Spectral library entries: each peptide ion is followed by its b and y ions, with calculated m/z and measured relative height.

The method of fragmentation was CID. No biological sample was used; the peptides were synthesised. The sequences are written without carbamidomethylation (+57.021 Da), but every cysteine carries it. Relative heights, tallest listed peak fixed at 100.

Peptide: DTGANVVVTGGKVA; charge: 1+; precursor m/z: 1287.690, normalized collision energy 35
532.309	9	y6
558.252	5	b6
631.377	9	y7
657.320	9	b7
730.446	8	y8
756.389	12	b8
829.514	2	y9
857.436	9	b9
914.458	4	b10
943.557	3	y10
971.479	8	b11
1014.594	1	y11
1071.616	6	y12
1099.574	11	b12
1172.663	28	y13
1198.643	100	b13

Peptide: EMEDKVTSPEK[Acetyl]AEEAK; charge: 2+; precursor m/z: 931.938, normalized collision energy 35
347.193	2	y3
390.133	1	b3
476.235	5	y4
505.160	4	b4
547.272	8	y5
573.753	2	b10++
633.255	10	b5
658.806	1	b11++
679.862	31	y12++
717.378	13	y6
732.323	28	b6
737.375	21	y13++
801.896	7	y14++
823.367	1	b14++
833.371	17	b7
846.420	3	y7
858.885	3	b15++
867.417	18	y15++
920.403	15	b8
943.473	52	y8
1030.505	54	y9
1131.553	100	y10
1146.498	5	b10
1230.621	47	y11
1316.604	2	b11
1358.716	6	y12
1387.641	3	b12
1473.743	2	y13
1516.684	3	b13
1645.726	5	b14
1716.763	2	b15

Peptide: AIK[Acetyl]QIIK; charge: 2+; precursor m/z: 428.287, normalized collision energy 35
147.113	12	y1
185.128	20	b2
242.150	3	b4++
260.197	21	y2
298.692	2	b5++
336.226	28	y5++
355.234	21	b3
373.281	6	y3
392.768	17	y6++
483.293	6	b4
501.340	24	y4
596.377	23	b5
671.445	100	y5
709.461	25	b6

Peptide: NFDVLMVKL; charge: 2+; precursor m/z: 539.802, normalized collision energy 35
245.657	14	y4++
260.197	24	y2
262.119	13	b2
351.733	5	y6++
359.265	7	y3
377.146	2	b3
409.246	10	y7++
474.255	100	b8++
476.214	12	b4
482.780	62	y8++
490.306	25	y4
589.298	6	b5
603.390	10	y5
702.458	2	y6
720.339	8	b6
817.485	32	y7
819.407	52	b7
947.502	25	b8
964.554	4	y8

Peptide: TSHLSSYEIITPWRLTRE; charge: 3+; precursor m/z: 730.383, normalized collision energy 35
326.146	6	b3
439.230	4	b4
479.267	1	y7++
518.293	1	y4
526.262	1	b5
529.791	4	y8++
586.333	2	y9++
613.294	1	b6
642.875	11	y10++
707.396	4	y11++
788.928	8	y12++
832.444	18	y13++
836.428	2	b14++
875.960	100	y14++
905.400	1	b8
932.502	63	y15++
1001.031	8	y16++

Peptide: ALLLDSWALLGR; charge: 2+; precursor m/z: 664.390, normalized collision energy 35
232.140	42	y2
298.213	38	b3
345.224	46	y3
411.297	29	b4
458.309	58	y4
459.246	17	y8++
515.788	8	y9++
526.324	38	b5
529.346	71	y5
572.330	88	y10++
613.356	33	b6
628.872	21	y11++
715.425	33	y6
799.435	33	b7
802.457	38	y7
870.472	42	b8
917.484	100	y8
983.556	62	b9
1030.568	54	y9
1096.640	92	b10
1143.652	17	y10
1153.662	8	b11

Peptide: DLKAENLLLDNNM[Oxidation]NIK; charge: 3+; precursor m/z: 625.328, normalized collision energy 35
187.624	1	y3++
214.629	4	b4++
229.118	8	b2
260.197	4	y2
261.141	5	y4++
279.150	1	b5++
318.163	1	y5++
357.213	4	b3
374.240	6	y3
375.184	9	y6++
392.714	2	b7++
428.250	3	b4
432.698	19	y7++
449.256	22	b8++
489.240	29	y8++
505.798	35	b9++
521.275	9	y4
545.782	15	y9++
557.293	6	b5
563.311	20	b10++
602.324	13	y10++
620.333	1	b11++
635.318	12	y5
659.345	6	y11++
671.336	10	b6
677.354	10	b12++
723.867	8	y12++
749.361	21	y6
750.872	15	b13++
759.385	6	y13++
784.420	17	b7
807.893	18	b14++
823.433	54	y14++
864.388	100	y7
879.975	6	y15++
897.504	26	b8
977.472	10	y8
1010.588	9	b9
1125.615	1	b10
1239.658	1	b11

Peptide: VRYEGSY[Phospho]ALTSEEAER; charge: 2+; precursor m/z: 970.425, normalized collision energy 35
304.162	3	y2
375.199	16	y3
419.240	7	b3
504.241	20	y4
548.283	62	b4
605.304	9	b5
633.284	7	y5
668.277	1	y11++
692.336	5	b6
696.788	1	y12++
720.316	29	y6
761.309	1	y13++
783.330	1	b13++
818.848	1	b14++
821.364	27	y7
842.841	1	y14++
883.369	3	b15++
934.448	19	y8
935.366	8	b7
1005.485	15	y9
1006.403	11	b8
1119.487	23	b9
1220.535	8	b10
1248.514	7	y10
1307.567	1	b11
1335.546	13	y11
1392.568	100	y12
1436.609	23	b12
1521.610	6	y13
1565.652	25	b13
1636.689	8	b14
1684.674	27	y14
1765.732	21	b15

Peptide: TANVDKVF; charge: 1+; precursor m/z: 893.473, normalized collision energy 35
287.135	3	b3
386.203	8	b4
393.250	3	y3
501.230	13	b5
508.277	4	y4
607.345	1	y5
629.325	13	b6
721.388	3	y6
728.394	100	b7

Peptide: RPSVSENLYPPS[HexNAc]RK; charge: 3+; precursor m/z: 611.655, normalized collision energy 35
254.161	2	b2
385.693	9	b7++
394.219	35	y5++
440.262	2	b4
442.235	35	b8++
475.751	8	y6++
523.767	26	b9++
527.294	2	b5
532.293	8	y7++
572.293	7	b10++
589.314	17	y8++
593.325	31	y3
653.836	2	y9++
656.336	4	b6
690.378	9	y4
746.886	2	y11++
765.875	3	b12++
770.379	19	b7
787.431	100	y5
790.402	2	y12++
838.928	3	y13++
843.926	2	b13++
883.463	46	b8
950.494	7	y6
1046.526	23	b9

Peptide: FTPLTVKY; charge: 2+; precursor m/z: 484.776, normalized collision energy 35
182.081	15	y1
249.123	38	b2
310.176	4	y2
346.176	1	b3
360.718	97	y6++
394.239	6	b7++
409.245	4	y3
411.242	3	y7++
459.260	2	b4
510.292	6	y4
560.308	2	b5
623.376	4	y5
659.376	7	b6
720.429	100	y6
787.471	17	b7